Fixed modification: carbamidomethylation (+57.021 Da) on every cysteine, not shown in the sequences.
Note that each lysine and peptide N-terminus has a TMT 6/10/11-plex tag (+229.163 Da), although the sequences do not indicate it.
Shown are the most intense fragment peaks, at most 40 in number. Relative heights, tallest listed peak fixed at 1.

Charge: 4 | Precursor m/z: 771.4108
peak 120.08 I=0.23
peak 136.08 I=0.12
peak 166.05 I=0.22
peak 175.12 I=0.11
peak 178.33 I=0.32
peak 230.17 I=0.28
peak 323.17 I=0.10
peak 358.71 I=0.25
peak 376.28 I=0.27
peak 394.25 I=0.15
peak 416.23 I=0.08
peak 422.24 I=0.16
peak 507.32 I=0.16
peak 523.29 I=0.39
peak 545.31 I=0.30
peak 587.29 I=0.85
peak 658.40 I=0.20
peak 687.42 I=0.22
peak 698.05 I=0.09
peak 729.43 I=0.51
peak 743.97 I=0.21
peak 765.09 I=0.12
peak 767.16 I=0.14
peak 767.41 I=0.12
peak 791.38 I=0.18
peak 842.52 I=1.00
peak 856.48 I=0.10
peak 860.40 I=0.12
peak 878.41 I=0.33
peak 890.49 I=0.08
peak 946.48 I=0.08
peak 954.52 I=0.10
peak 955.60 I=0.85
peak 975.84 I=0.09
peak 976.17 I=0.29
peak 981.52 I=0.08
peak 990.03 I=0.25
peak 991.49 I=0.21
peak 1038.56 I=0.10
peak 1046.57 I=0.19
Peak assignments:
ion	m/z
b6+	878.41
b3+	545.31
whole tag	230.17
y6++	358.71
y15++	990.03
b7+	991.49
y16++	1046.57
b5+	791.38
parent-NH3++++	767.16
parent-NH3++++ isotope	767.41
b6-H2O+	860.40
Imm-Y	136.08
y1+	175.12
y14++	954.52
y16+++	698.05
y15-NH3++	981.52
y7++	416.23
Ranked matches: {"SLDMDSIIAEVKAQYEDIANRSR": "highly likely, 90%"}
Molecular formula: C126[13C]8H222N34[15N]2O44S
Precursor error: -1.0 ppm
Explained intensity: 31%
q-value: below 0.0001
Protein: Keratin, type II cytoskeletal 8 (KRT8, P05787)
Location: 253-275
Species: Homo sapiens
Stretches of unproven order: S1-D3, M4-D5, E10-E16, I18-S22

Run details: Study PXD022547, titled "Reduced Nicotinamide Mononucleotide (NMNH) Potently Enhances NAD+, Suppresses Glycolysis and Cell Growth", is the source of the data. The biological material was derived from Homo sapiens. The protein sample was treated with trypsin for digestion. Setup: Orbitrap Fusion Lumos, HCD.